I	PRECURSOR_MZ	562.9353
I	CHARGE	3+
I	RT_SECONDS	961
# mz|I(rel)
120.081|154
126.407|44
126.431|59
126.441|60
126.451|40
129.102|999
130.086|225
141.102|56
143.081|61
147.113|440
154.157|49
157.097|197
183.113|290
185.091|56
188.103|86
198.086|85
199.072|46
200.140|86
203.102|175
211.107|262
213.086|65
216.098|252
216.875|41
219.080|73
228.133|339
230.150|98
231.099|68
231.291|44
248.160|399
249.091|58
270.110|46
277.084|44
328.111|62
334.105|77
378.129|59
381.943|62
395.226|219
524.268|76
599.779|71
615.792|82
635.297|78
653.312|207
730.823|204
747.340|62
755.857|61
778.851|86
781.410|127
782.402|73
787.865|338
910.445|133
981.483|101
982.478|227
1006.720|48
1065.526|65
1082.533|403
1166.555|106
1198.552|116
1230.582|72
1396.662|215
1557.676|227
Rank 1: INTEM[Oxidation]TAEKEEFTK (confidence 99%)
Mods: oxidation on M5 | Monoisotopic mass: 1685.7818 Da | Error: +1.3 ppm | Cleavages seen: 10 of 13 | Protein match: arginine--tRNA ligase (SMACR_08028, A0A8S8ZRE2) | Organism: Sordaria macrospora | Order taken from the database: I1-N2, T3-M5
Peak annotations:
129.102 y1-H2O+
147.113 y1+
1082.533 y9+
248.160 y2+
228.133 b2+
211.107 b2-NH3+
216.098 int. NT
130.086 y1-NH3+
395.226 y3+
653.312 y5+
203.102 int. TE-CO
120.081 imm F
910.445 y7+
781.410 y6+
981.483 y8+
230.150 y2-H2O+
200.140 a2+
188.103 int. NT-CO
198.086 int. NT-H2O
635.297 y5-H2O+
524.268 y4+
231.099 int. TE
213.086 int. TE-H2O
378.129 int. TEM[Oxidation]
249.091 int. M[Oxidation]T
277.084 int. EM[Oxidation]

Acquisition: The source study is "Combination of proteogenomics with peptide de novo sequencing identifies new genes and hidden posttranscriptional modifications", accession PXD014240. Species: Sordaria macrospora. Conditions of this sample: strain: R19027 (wild type); genotype: wild type; genome: PRJNA391581; material: mycelium; time: 7 days; medium: BMM liquid medium; method: trypsin digestion, pH 8. enzyme=trypsin.